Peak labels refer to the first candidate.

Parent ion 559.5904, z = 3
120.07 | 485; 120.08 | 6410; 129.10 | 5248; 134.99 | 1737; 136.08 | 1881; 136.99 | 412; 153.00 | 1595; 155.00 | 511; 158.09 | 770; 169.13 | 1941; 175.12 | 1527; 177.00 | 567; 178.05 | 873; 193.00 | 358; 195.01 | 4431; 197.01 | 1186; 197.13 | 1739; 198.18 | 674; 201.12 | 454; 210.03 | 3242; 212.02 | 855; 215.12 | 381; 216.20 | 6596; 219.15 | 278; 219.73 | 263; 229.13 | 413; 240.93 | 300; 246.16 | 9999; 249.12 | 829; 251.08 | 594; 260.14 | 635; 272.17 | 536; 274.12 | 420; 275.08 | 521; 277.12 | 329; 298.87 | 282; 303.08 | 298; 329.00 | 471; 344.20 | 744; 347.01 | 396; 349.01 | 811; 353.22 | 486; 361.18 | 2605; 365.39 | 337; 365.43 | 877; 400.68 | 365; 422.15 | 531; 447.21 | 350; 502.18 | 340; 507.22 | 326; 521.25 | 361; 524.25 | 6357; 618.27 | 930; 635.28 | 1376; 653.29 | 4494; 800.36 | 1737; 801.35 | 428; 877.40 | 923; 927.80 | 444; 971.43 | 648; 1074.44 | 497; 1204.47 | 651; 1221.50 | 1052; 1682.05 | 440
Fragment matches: 175.12: y1; 246.16: y2; 361.18: y3; 524.25: y4; 653.29: y5; 800.36: y6; 400.68: y6++; 971.43: y8; 1074.44: y9; 1221.50: y10; 260.14: b2; 877.40: b8; 158.09: y1-NH3; 229.13: y2-NH3; 507.22: y4-NH3; 635.28: y5-H2O; 1204.47: y10-NH3; 169.13: PV-CO internal; 197.13: PV internal; 249.12: FE-CO internal; 251.08: FC internal; 275.08: CGN internal; 277.12: FE internal; 344.20: PVF internal; 422.15: FCGN internal; 447.21: PVFC internal; 618.27: PVFCGN internal; 120.08: immonium F; 136.08: immonium Y
Potential peptides:
1) MKPVFCGNFEYDAR (confident)
Share of listed intensity explained: 58%
Bond coverage: 10 of 13
Neutral mass: 1675.749 Da

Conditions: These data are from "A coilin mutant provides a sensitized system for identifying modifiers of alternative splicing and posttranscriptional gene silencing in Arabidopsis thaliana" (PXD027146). Source species: Arabidopsis thaliana. Sample conditions: strain: Col-0; material: seedlings; time: 2 weeks old. Proteins were cut into peptides with trypsin. Instrument: Q Exactive (fragmentation by HCD).